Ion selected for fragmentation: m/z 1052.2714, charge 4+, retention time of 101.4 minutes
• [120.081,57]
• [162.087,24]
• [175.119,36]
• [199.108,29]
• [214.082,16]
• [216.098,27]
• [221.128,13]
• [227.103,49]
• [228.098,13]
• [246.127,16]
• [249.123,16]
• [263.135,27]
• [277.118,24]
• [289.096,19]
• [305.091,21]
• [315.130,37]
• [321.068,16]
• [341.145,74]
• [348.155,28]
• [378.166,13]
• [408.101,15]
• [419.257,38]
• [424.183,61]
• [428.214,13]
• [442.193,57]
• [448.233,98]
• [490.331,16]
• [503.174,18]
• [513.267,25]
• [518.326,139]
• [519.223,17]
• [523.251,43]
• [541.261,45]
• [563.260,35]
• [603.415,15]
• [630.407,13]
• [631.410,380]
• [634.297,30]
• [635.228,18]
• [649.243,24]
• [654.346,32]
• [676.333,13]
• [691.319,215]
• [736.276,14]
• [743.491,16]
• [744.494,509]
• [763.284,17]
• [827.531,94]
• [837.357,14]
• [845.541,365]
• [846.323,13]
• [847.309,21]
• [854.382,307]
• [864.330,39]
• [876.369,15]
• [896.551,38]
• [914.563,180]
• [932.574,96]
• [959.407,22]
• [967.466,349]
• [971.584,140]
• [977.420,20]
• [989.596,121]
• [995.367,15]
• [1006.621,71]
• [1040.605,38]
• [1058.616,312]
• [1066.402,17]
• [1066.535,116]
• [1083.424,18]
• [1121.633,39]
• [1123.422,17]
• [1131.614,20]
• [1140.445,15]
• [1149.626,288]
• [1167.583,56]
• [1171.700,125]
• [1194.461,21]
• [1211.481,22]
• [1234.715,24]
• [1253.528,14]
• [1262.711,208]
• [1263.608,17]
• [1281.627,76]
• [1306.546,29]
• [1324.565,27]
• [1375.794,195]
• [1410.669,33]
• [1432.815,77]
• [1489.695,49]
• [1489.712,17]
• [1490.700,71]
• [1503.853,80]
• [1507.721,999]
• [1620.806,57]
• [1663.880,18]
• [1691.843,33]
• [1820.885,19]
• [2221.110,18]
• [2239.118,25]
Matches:
1. (tmtpro)-NVILTSGC(cam)IIGAC(cam)C(cam)SLNTFEAIPENTVIYGADC(cam)LR (very high)
Modified residues: a TMTpro tag on the N-terminus, carbamidomethylation on C8, carbamidomethylation on C13, carbamidomethylation on C14 and carbamidomethylation on C33
Molecular formula: C174[13C]7H294N46[15N]2O58S4
Precursor error: -0.6 ppm
Observed mass: 4205.056 Da
Order not shown by the fragments: C14-T18, C33-L34
Marked peaks: y1 = 175.119, y3 = 448.233, y4 = 563.260, y5 = 634.297, y6 = 691.319, y7 = 854.382, y8 = 967.466, y9 = 1066.535, y10 = 1167.583, y11 = 1281.627, y12 = 1410.669, y13 = 1507.721, y14 = 1620.806, y15 = 1691.843, y16 = 1820.885, b1 = 419.257, b2 = 518.326, b3 = 631.410, b4 = 744.494, b5 = 845.541, b6 = 932.574, b7 = 989.596, b8 = 1149.626, b9 = 1262.711, b10 = 1375.794, b11 = 1432.815, b12 = 1503.853, b13 = 1663.880, b18 = 2239.118, y7-17 = 837.357, y11-18 = 1263.608, y13-18 = 1489.712, y13-17 = 1490.700, b5-18 = 827.531, b6-18 = 914.563, b7-18 = 971.584, b8-18 = 1131.614, b18-18 = 2221.110, a2 = 490.331, a3 = 603.415, a8 = 1121.633, a9 = 1234.715, int(PE-28) = 199.108, int(NT) = 216.098, int(TF-28) = 221.128, int(PE) = 227.103, int(TF) = 249.123, int(FE) = 277.118, int(GAC(cam)) = 289.096, int(SGC(cam)) = 305.091, int(C(cam)C(cam)) = 321.068, int(PEN) = 341.145, int(FEA) = 348.155, int(TFE) = 378.166, int(C(cam)C(cam)S) = 408.101, int(PENT) = 442.193, int(PENTV) = 541.261, int(PENTVI) = 654.346, Imm-F = 120.081

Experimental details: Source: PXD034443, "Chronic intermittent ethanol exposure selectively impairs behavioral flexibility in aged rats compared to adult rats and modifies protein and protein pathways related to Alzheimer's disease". The sample is from Rattus norvegicus. Young adult (8 weeks) and aged (70 weeks) rats received ethanol or water by gavage every other day ten times, then were tested for spatial memory and behavioral flexibility. Hippocampal proteomes and phosphoproteomes were compared between ethanol- and water-treated rats within each age group using TMTpro multiplexing, with one plex per age group fractionated into many runs. Cleaved with trypsin. Mass spectrometer: Q Exactive HF.